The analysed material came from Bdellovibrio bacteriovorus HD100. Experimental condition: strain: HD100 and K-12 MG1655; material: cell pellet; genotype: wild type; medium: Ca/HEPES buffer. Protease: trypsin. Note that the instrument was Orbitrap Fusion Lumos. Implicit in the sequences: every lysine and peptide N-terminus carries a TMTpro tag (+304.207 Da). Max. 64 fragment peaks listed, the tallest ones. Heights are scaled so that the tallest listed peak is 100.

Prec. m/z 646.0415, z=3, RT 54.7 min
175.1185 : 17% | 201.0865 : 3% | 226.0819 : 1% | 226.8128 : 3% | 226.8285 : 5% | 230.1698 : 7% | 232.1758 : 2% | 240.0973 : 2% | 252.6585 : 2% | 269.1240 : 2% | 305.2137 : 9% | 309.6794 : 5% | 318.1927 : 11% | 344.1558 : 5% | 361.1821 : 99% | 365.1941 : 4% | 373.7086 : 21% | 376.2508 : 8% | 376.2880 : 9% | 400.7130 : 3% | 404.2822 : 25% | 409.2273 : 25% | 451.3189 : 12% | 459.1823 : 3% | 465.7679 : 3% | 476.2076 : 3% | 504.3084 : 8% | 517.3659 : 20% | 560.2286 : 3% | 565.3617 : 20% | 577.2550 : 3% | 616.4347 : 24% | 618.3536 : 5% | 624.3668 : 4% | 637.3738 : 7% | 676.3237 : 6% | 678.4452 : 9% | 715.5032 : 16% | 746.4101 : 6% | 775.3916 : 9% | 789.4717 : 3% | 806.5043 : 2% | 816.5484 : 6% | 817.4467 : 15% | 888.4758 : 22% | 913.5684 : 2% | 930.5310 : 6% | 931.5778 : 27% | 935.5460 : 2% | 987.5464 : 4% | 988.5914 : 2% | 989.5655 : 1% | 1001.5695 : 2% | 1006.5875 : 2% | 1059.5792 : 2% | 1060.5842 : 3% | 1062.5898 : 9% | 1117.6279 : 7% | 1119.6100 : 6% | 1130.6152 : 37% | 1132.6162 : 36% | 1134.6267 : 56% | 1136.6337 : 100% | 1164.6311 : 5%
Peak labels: 451.3189 [y_1 +K] | 565.3617 [y_2 +N] | 678.4452 [y_3 +L] | 806.5043 [y_4 +Q] | 935.5460 [y_5 +E] | 1006.5875 [y_6 +A] | 376.2508 [b_1 +A] | 504.3084 [b_2 +Q] | 618.3536 [b_3 +N] | 746.4101 [b_4 +Q] | 817.4467 [b_5 +A] | 930.5310 [b_6 +L] | 1001.5695 [b_7 +A] | 1130.6152 [b_8 +E] | 789.4717 [y_4-NH3] | 989.5655 [y_6-NH3] | 305.2137 [intact tag]
Possible identities:
1) AQNQALAEQLNK, very high
Modifications: only the fixed ones
Elemental formula: C71[13C]14H144N20[15N]4O26
Bonds covered: 11 of 11
Protein match: Uncharacterized protein (Bd3261, Q6MIA5)
Residues the ladder does not order: none